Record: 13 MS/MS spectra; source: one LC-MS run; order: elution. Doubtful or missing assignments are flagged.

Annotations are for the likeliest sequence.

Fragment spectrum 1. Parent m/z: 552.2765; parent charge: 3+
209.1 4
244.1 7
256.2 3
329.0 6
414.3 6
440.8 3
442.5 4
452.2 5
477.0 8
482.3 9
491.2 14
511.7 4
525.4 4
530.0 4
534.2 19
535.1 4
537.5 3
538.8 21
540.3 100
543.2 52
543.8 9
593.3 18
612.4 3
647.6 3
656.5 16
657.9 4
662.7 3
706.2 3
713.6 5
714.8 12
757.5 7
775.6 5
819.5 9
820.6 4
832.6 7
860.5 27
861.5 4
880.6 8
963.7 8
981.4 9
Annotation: b(2)-H2O 209.1; y(6) 2+ 329.0; y(4) 414.3; b(8)-H2O 2+ 440.8; y(13) 3+ 477.0; b(9)-H2O 2+ 491.2; y(9) 2+ 511.7; y(5)-H2O 525.4; y(5) 543.2; y(10) 2+ 593.3; b(11)-H2O 2+ 612.4; y(6) 656.5; y(11) 2+ 657.9; y(13) 2+ 714.8; y(7) 757.5; b(8)-H2O 880.6; b(9)-H2O 981.4
Proposed sequence: EPGGEYK(+8)ETIETGTK(+8)
Confidence: confident
Modifications: a heavy SILAC label on K7 and a heavy SILAC label on K15; Cleavages seen: 8 of 14; Source protein: Dihydroorotase (pyrC, P65905); Order taken from the database: E1-P2, K7-E8, T12-K15

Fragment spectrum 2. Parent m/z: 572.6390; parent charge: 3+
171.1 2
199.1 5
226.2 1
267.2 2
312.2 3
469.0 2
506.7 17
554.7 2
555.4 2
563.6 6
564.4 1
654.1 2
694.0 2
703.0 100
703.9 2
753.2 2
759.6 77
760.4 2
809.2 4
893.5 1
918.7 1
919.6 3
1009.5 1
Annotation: b(2) 199.1; b(3) 312.2; y(12) 3+ 469.0; y(13) 3+ 506.7; y(12) 2+ 703.0; y(13) 2+ 759.6; y(14) 2+ 809.2
Proposed sequence: VVIPEEEETQVK(+8)DGK(+8)
Confidence: fairly confident
Modifications: a heavy SILAC label on K12 and a heavy SILAC label on K15; Cleavages seen: 3 of 14; Source protein: Transcription termination/antitermination protein NusG (nusG, P0C1S3); Order taken from the database: P4-K15

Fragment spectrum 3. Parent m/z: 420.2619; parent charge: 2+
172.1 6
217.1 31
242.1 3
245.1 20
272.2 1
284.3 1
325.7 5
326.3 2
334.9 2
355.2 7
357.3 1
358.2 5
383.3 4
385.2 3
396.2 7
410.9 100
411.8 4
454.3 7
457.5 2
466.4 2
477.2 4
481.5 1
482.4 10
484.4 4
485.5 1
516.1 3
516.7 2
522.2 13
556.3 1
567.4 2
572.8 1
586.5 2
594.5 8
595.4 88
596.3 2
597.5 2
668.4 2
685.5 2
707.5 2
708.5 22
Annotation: a(2) 217.1; b(2) 245.1; b(3) 358.2; y(3) 383.3; p-H2O 2+ 410.9; y(4) 482.4; y(5) 595.4; y(5) 13C 596.3; b(6) 685.5; y(6) 708.5
Proposed sequence: MLLVVEK(+8)
Confidence: confident
Modifications: a heavy SILAC label on K7; Cleavages seen: 5 of 6; Source protein: Phosphoribosylformylglycinamidine synthase subunit PurL (purL, A6QFS7); Order taken from the database: V5-E6

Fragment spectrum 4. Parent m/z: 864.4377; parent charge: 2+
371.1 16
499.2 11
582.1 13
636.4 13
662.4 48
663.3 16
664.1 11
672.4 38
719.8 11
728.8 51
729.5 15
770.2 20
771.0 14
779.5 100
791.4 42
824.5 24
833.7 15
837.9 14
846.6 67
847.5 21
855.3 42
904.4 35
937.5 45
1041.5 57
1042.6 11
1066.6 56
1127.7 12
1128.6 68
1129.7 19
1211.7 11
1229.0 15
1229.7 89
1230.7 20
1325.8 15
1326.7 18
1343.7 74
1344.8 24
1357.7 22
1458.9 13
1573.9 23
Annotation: y(3) 371.1; y(4) or b(5) 499.2; y(5) 662.4; y(5) 13C 663.3; y(11) 2+ 672.4; y(12) 2+ 728.8; y(13) 2+ 779.5; y(6) 791.4; b(8) 824.5; p-H2O 2+ 855.3; y(7) 904.4; b(9) 937.5; y(8) 1041.5; y(8) 13C 1042.6; b(10) 1066.6; y(9) 1128.6; y(9) 13C 1129.7; b(11)-H2O or y(10)-H2O 1211.7; y(10) or b(11) 1229.7; y(11)-H2O 1325.8; y(11)-NH3 1326.7; y(11) 1343.7; y(11) 13C 1344.8; b(12) 1357.7; b(13) 1458.9; b(14) 1573.9
Proposed sequence: GITINTSHIEYQTDK(+8)
Confidence: confident
Modifications: a heavy SILAC label on K15; Cleavages seen: 11 of 14; Source protein: Elongation factor Tu (tuf, A6QEK0); Order taken from the database: G1-I2, N5-T6, Y11-Q12

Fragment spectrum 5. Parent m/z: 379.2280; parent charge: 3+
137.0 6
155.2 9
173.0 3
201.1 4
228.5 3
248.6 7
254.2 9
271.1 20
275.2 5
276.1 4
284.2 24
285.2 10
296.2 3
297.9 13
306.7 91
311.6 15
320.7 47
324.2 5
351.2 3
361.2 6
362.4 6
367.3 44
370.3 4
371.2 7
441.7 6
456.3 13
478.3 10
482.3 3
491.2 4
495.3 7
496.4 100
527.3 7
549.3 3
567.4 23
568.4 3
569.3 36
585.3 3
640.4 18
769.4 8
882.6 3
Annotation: y(1)-H2O 137.0; y(1) 155.2; y(2) 254.2; y(5)-H2O 2+ 275.2; b(2) or y(5) 2+ 284.2; b(6)-H2O 2+ 311.6; b(6) 2+ 320.7; b(3)-NH3 324.2; y(3) 367.3; b(8) 2+ 441.7; b(4) 456.3; y(4)-H2O 478.3; b(9)-H2O 2+ 482.3; b(9) 2+ 491.2; y(9) 2+ 495.3; y(4) 496.4; y(5)-H2O 549.3; y(5) 567.4; y(5) 13C 568.4; b(5) 569.3; b(6) 640.4; b(7) 769.4; b(8) 882.6
Proposed sequence: FK(+8)GDLAEIVK(+8)
Confidence: confident
Modifications: a heavy SILAC label on K2 and a heavy SILAC label on K10; Cleavages seen: 7 of 9; Source protein: Tryptophan--tRNA ligase (trpS, P67592); Order taken from the database: K2-D4

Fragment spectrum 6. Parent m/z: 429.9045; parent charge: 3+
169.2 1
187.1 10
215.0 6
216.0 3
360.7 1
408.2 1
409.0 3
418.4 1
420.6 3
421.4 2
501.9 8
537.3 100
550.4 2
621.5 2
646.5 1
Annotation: a(2) 187.1; b(2) 215.0; y(9) 2+ 501.9; y(10) 2+ 537.3; y(6) 621.5
Proposed sequence: DVAMHIAAINPK(+8)
Confidence: fairly confident
Modifications: a heavy SILAC label on K12; Cleavages seen: 3 of 11; Source protein: Elongation factor Ts (tsf, A6QGF7); Order taken from the database: D1-V2, M4-I6, A7-K12

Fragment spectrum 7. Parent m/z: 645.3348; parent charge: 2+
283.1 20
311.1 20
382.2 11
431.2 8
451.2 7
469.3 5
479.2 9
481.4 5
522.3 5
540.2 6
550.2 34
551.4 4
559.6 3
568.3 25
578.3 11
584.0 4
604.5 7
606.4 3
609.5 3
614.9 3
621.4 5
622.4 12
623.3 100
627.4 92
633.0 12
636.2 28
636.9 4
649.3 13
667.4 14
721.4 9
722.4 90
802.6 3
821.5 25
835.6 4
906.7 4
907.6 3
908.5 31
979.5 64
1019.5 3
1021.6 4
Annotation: a(2) 283.1; b(2) 311.1; b(3) 382.2; b(4)-H2O 451.2; b(4) 469.3; y(10)-H2O 2+ 481.4; a(5) 540.2; b(5)-H2O 550.2; b(5)-H2O 13C 551.4; b(5) 568.3; y(6)-NH3 606.4; y(6) 623.3; p-H2O 2+ 636.2; b(6) 667.4; y(7) 722.4; y(8) 821.5; y(9) 908.5; y(10) 979.5; b(10) 1021.6
Proposed sequence: YFASVVPAADNK(+8)
Confidence: confident
Modifications: a heavy SILAC label on K12; Cleavages seen: 6 of 11; Source protein: Iron-sulfur cluster assembly SufBD family protein SAV0846 (SAV0846, Q99VF9); Order taken from the database: Y1-F2, P7-D10, N11-K12

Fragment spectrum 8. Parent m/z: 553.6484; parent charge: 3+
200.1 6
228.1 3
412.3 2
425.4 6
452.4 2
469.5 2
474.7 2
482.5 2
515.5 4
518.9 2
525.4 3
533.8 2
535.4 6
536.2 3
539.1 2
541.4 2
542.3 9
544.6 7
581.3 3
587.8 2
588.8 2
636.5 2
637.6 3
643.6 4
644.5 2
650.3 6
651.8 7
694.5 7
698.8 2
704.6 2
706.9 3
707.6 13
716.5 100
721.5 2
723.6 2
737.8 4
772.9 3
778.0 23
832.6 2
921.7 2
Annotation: a(2) 200.1; b(2) 228.1; y(11) 2+ 651.8; y(12)-H2O 2+ 707.6; y(12) 2+ 716.5; y(13) 2+ 772.9
Proposed sequence: NIEQQGLLTEELK(+8)K(+8)
Confidence: leaning

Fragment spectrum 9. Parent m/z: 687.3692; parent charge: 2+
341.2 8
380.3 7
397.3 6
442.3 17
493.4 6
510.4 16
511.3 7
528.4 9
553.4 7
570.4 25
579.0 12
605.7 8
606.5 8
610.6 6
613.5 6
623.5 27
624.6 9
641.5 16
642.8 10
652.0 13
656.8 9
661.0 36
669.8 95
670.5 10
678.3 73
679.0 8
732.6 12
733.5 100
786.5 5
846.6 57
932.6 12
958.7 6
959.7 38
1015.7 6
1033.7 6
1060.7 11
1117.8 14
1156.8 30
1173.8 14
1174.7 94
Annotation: y(2) 341.2; b(5)-H2O 397.3; y(3) 442.3; b(6)-H2O 510.4; b(6) 528.4; y(4)-NH3 553.4; y(4) 570.4; y(10)-H2O 2+ 579.0; a(7) 613.5; b(7)-H2O 623.5; b(7)-H2O 13C 624.6; b(7) 641.5; y(11) 2+ 652.0; p-H2O 2+ 678.3; y(5) 733.5; b(8)-H2O 786.5; y(6) 846.6; b(9) 932.6; y(7) 959.7; b(10)-H2O 1015.7; b(10) 1033.7; y(8) 1060.7; y(9) 1117.8; y(10)-H2O 1156.8; y(10) 1174.7
Proposed sequence: AQGGTLIYQTWK(+8)
Confidence: confident
Modifications: a heavy SILAC label on K12; Cleavages seen: 10 of 11; Source protein: NAD dependent epimerase/dehydratase family protein (NWMN_2341, A0A0H3KIN8); Order taken from the database: W11-K12

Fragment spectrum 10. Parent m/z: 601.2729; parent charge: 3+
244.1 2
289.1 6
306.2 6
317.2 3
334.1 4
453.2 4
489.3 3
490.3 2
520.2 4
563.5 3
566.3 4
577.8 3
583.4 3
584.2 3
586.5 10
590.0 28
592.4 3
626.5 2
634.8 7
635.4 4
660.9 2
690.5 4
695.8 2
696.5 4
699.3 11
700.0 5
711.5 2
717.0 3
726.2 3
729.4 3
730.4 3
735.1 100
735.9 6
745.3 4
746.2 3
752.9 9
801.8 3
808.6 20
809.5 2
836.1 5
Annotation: a(2) 306.2; b(2) 334.1; y(3) 453.2; y(7) 2+ 520.2; y(4) 566.3; y(8) 2+ 577.8; y(9) 2+ 634.8; y(10) 2+ 699.3; y(5) 729.4; y(11) 2+ 735.1; y(12) 2+ 808.6
Proposed sequence: WFAENDYFYIMHR(+10)
Confidence: confident
Modifications: a heavy SILAC label on R13; Cleavages seen: 9 of 12; Source protein: GMP reductase (guaC, A6QGN9); Order taken from the database: Y7-F8, M11-R13

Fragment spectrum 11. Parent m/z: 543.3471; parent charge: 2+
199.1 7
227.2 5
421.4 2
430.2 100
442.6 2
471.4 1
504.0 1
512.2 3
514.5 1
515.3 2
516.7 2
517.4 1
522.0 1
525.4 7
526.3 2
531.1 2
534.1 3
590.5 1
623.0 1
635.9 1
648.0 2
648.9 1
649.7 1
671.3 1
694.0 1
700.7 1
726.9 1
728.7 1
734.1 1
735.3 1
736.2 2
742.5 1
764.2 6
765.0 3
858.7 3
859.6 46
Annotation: nothing assigned
Proposed sequence: no confident match

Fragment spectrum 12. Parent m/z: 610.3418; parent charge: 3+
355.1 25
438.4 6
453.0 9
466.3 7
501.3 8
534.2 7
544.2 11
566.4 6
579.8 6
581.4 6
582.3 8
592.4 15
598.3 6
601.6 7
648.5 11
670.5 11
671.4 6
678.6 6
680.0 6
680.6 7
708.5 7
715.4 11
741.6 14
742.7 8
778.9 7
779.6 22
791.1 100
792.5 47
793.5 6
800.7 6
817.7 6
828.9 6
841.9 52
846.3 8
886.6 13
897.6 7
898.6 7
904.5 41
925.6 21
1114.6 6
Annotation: b(8) 2+ 453.0; b(9) 2+ 501.3; y(6) 715.4; b(7) 791.1; b(14) 2+ 792.5; b(15) 2+ 841.9; b(8) 904.5; y(8) 925.6; b(10) 1114.6
Proposed sequence: ISSFQDILPLLEQVVQ
Confidence: fairly confident
Modifications: none; Cleavages seen: 6 of 15; Source protein: Chaperonin GroEL (groEL, A6QIM7); Specificity: one end was not made by the enzyme; Order taken from the database: I1-I7, L11-V14

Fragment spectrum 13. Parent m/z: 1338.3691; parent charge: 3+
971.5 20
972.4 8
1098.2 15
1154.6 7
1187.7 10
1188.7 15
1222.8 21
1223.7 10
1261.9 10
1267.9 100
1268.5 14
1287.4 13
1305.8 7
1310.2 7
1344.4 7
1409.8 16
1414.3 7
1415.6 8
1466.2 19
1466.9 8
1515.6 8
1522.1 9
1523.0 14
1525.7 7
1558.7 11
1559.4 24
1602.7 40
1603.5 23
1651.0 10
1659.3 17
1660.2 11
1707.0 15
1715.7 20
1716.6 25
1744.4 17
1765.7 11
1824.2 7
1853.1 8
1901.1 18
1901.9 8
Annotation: y(9) 971.5; y(9) 13C 972.4; y(11) 1187.7; y(22) 2+ or b(23)-H2O 2+ 1222.8; y(23) 2+ or b(36) 3+ 1287.4; y(36) 3+ 1305.8; y(26) 2+ 1466.2; y(27) 2+ 1515.6; b(28) 2+ 1522.1; y(28) 2+ 1558.7; y(29) 2+ 1602.7; y(30) 2+ 1659.3; b(16) 1707.0; y(31) 2+ 1715.7
Proposed sequence: VNPSSVILSSVLMLEHLGWQEAADK(+8)ITDSIEDTIASK(+8)
Confidence: fairly confident
Modifications: a heavy SILAC label on K25 and a heavy SILAC label on K37; Cleavages seen: 10 of 36; Source protein: Isocitrate dehydrogenase [NADP] (icd, P65099); Order taken from the database: N2-V6, L12-H16, L17-I26, T27-D28, S29-K37

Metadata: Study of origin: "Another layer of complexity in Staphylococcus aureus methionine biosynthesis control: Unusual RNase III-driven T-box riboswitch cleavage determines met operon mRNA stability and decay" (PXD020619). The sample was sourced from Staphylococcus aureus subsp. aureus str. Newman. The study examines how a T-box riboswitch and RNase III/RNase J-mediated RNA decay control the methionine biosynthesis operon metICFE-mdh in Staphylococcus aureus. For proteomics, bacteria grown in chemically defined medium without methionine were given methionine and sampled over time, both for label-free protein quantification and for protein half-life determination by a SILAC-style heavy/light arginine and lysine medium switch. Digestion: trypsin. Ion dissociation was performed by CID. Fragment masses are of low resolution, good to about 0.5 m/z.